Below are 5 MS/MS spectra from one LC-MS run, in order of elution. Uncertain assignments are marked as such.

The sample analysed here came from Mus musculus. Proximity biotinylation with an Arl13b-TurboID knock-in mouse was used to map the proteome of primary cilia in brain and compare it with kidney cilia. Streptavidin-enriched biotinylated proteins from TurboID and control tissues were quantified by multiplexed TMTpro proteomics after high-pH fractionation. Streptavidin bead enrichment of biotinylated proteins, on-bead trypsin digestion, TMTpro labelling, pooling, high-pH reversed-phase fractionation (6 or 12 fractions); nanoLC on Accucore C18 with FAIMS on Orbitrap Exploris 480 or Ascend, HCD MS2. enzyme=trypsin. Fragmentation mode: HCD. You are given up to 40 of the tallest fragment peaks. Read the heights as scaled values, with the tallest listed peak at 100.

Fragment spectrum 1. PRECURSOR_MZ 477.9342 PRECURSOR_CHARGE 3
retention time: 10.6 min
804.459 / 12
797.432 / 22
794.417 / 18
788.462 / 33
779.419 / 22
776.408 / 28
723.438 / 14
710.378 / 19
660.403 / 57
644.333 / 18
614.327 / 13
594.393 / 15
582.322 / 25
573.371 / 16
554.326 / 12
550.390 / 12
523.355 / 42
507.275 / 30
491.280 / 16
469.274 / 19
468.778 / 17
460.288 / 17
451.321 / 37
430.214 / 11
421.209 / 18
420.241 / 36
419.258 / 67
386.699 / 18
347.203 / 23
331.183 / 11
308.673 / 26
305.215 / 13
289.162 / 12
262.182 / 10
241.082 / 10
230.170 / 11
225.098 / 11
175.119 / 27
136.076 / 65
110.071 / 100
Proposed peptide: [TMTpro]-DAH[Oxidation]QSLLATR (moderate)
Matched peaks: y1 175.119; y3 347.203; y4 460.288; y5 573.371; y6 660.403; y7 788.462; b1 420.241; b2 491.280; b3 644.333; b4^2 386.699; b5^2 430.214; b5-H2O^2 421.209; imm H 110.071; tag ion 305.215

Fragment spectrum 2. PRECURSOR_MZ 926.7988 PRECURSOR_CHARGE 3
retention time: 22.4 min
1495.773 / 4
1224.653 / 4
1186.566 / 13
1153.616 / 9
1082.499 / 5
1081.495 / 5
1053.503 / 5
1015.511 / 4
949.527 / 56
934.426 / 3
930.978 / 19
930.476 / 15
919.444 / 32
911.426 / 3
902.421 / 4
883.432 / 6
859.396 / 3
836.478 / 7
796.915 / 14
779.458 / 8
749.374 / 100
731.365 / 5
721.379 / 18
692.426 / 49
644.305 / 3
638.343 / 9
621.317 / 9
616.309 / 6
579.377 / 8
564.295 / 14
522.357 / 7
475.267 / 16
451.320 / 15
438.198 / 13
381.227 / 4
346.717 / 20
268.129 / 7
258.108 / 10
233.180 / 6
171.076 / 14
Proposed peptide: [TMTpro]-GSDGQP[Oxidation]GPP[Oxidation]GPP[Oxidation]GTAGFP[Oxidation]GSP[Oxidation]GAK[TMTpro] (moderate)
Matched peaks: y1 451.320; y2 522.357; y3 579.377; y4 692.426; y4^2 346.717; y5 779.458; y6 836.478; y7 949.527; y7^2 475.267; y9 1153.616; y10 1224.653; y13 1495.773; y14^2 796.915; y17^2 930.476; y19^2 1015.511; b3 564.295; b4 621.317; b5 749.374; b7 919.444; b10 1186.566; y5-H2O^2 381.227; b5-H2O 731.365; b7-NH3 902.421; a5 721.379; P[Oxidation]G internal 171.076; P[Oxidation]GS internal 258.108; P[Oxidation]GP internal 268.129; P[Oxidation]GPP[Oxidation]G internal 438.198; y17^2+i 930.978

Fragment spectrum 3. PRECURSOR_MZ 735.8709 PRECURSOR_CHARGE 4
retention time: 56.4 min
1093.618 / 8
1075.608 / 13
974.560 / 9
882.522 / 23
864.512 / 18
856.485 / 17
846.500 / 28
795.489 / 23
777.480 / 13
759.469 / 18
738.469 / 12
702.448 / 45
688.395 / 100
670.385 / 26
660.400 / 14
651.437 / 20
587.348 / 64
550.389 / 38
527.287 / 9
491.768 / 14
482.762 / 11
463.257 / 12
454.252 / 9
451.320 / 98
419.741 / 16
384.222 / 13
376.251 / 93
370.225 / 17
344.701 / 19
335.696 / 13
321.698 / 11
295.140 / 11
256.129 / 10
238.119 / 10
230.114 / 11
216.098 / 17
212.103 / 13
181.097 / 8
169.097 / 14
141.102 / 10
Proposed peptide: not identified

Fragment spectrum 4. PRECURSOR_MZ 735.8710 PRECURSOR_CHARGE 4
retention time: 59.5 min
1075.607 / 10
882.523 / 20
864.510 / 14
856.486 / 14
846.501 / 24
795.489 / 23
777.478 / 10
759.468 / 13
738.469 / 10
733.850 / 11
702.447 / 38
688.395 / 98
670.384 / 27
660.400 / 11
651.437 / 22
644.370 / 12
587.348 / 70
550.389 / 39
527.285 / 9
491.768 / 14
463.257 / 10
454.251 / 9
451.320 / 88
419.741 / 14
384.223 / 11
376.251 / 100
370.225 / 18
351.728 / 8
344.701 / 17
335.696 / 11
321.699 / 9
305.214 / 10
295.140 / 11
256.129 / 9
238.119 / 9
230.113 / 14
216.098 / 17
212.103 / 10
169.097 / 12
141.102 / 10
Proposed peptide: [TMTpro]-APNTPAS[Dehydrated]GANGDGSMSQTQSGSTVK[TMTpro] (very weak)
Matched peaks: y1 451.320; y2 550.389; y3 651.437; y4 738.469; y5 795.489; y6 882.523; b1 376.251; b3 587.348; b4 688.395; b6 856.486; y5-H2O 777.478; y6-H2O 864.510; b4-H2O 670.384; a4 660.400; PA-CO internal 141.102; PA internal 169.097; PN internal 212.103; NT internal 216.098; QT internal 230.113; PAS[Dehydrated] internal 238.119; PAS[Dehydrated]G internal 295.140; tag ion 305.214

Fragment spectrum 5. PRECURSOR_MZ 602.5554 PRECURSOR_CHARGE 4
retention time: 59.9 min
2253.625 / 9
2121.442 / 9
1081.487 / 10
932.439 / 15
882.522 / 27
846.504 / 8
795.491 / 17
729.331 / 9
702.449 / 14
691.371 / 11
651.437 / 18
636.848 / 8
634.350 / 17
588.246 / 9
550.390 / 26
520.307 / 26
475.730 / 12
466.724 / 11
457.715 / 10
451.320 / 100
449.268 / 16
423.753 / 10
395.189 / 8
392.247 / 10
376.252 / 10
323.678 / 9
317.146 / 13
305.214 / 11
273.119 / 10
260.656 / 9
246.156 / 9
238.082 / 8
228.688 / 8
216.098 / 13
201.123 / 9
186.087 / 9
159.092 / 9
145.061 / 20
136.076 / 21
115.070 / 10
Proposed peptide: [TMTpro]-SGANGDGSMSQTQSGSTVK[TMTpro] (very strong)
Matched peaks: y1 451.320; y2 550.390; y3 651.437; y5 795.491; y6 882.522; b1 392.247; b2 449.268; b3 520.307; b4 634.350; b5 691.371; b9 1081.487; b8-H2O 932.439; GS internal 145.061; AN internal 186.087; TV internal 201.123; SQ internal 216.098; QSG internal 273.119; SQT internal 317.146; tag ion 305.214